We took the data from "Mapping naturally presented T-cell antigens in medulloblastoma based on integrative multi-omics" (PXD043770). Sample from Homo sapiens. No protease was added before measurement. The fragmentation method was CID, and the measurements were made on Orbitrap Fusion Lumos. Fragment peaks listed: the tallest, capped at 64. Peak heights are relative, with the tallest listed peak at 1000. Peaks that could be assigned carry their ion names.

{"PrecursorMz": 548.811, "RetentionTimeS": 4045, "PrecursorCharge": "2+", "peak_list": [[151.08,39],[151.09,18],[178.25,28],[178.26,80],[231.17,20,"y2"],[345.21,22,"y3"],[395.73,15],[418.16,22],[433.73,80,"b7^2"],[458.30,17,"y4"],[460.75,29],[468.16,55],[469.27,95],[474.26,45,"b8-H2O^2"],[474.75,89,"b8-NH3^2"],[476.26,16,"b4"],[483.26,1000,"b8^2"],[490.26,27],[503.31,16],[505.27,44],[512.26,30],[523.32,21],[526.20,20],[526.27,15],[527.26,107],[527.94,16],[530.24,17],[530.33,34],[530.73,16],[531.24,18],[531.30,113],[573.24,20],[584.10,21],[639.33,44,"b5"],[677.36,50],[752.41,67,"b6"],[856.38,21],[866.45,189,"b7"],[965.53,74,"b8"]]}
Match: RATFYLNVL
Estimated confidence: 0.99
PTMs: none
Chemical formula: C52H81N13O13
Calculated mass: 1095.6077 Da
Share of listed intensity explained: 63%
Precursor neutral mass: 1095.607 Da
Stretches of unproven order: R1-F4